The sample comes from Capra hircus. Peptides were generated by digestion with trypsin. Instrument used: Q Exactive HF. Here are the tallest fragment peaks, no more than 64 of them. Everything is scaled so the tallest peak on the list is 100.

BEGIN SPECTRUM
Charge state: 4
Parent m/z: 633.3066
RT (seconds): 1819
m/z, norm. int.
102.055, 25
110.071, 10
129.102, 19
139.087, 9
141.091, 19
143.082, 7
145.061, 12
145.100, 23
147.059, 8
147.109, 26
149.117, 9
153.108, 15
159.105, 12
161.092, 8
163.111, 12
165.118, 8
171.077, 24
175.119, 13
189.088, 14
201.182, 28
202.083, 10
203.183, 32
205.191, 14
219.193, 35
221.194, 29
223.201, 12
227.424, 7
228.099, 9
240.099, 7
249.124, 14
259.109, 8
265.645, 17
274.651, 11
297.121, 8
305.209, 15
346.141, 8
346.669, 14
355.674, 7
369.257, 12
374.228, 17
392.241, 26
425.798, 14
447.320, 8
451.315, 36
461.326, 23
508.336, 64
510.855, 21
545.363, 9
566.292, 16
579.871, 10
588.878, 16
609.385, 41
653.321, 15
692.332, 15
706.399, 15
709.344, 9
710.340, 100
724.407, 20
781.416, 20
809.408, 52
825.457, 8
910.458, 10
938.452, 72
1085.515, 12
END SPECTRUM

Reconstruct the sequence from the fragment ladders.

The precursor's neutral mass is 2529.197 Da, given m/z 633.3066 and charge 4+.

Series: y; read from: C-terminus; start: water plus a proton (19.018):
y1 451.315: +432.297 = K(+304.21)
y2 508.336: +57.021 = G
y3 609.385: +101.049 = T
y4 724.407: +115.022 = D
y5 825.457: +101.050 = T
Going from the last y ion to the whole peptide (MH+): 1704.75 = unidentified residues

In the b series, reading runs from the N-terminus and begins at a proton (1.007):
b1 392.241: +391.234 = S with the terminal +304.21
b? 566.292: +174.051 = a gap consistent with S + S
b? 653.321: +87.029 = S
b? 710.340: +57.019 = G
b? 809.408: +99.068 = V
b? 938.452: +129.044 = E
b? 1085.515: +147.063 = F

Across the two ladders, b 1085.515 to the complement of y 825.457: 620.24 = unidentified residues

Reading, N- to C-terminus: [iTRAQ8plex]-S{174.051}SGVEF{620.24}TDTGK[iTRAQ8plex] (unresolved stretches are given as masses).

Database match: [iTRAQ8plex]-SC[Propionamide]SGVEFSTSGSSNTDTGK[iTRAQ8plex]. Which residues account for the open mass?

174.051 Da is C[Propionamide], whose residues add up to 174.046.
620.24 Da is STSGSSN, whose residues add up to 620.240.
Its calculated mass is 2529.211 Da, and the precursor gives 2529.197.

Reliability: good
Ions assigned: 451.315 (y1), 508.336 (y2), 609.385 (y3), 724.407 (y4), 825.457 (y5), 392.241 (b1), 566.292 (b2), 653.321 (b3), 710.340 (b4), 809.408 (b5), 938.452 (b6), 1085.515 (b7), 706.399 (y4-18), 692.332 (b4-18), 781.416 (a5), 910.458 (a6), 145.061 (internal-SG), 161.092 (internal-ST-28), 171.077 (internal-ST-18), 189.088 (internal-ST), 102.055 (immonium E), 305.209 (whole tag)